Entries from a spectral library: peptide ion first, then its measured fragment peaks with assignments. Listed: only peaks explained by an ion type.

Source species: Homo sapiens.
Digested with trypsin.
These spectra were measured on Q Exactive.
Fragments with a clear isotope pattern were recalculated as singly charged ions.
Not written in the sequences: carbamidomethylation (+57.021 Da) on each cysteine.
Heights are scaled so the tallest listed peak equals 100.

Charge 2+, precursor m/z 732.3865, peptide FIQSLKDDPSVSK
[
'233.161' '1' a(2)
'234.145' '1' y(2)
'389.219' '3' b(3)
'476.248' '2' b(4)
'517.297' '11' y(5)
'571.324' '1' b(5)-H2O
'632.326' '2' y(6)
'747.351' '2' y(7)
'875.445' '3' y(8)
'947.483' '4' b(8)
'1075.556' '1' y(10)
'1185.615' '1' y(11)-H2O
'1203.616' '9' y(11)
'1316.707' '3' y(12)
'1463.770' '100' prec
]
Posterior probability: 99%

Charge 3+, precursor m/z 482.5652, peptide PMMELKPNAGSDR
[
'229.101' '6' b(2)
'235.091' '3' int. MM-CO
'242.185' '4' int. LK
'261.090' '5' int. ME
'263.087' '10' int. MM
'374.175' '5' int. MEL
'392.128' '13' int. MME
'422.716' '7' y(8)^2
'434.197' '8' y(4)
'489.185' '7' b(4)
'602.267' '10' b(5)
'619.277' '13' y(6)
'699.309' '3' y(7)-NH3
'716.331' '100' y(7)
'844.425' '10' y(8)
'957.512' '13' y(9)
'1068.536' '10' y(10)-H2O
'1086.555' '9' y(10)
'1200.579' '8' y(11)-NH3
'1217.595' '50' y(11)
'1348.628' '48' y(12)
'1445.687' '50' prec
]
Posterior probability: 99%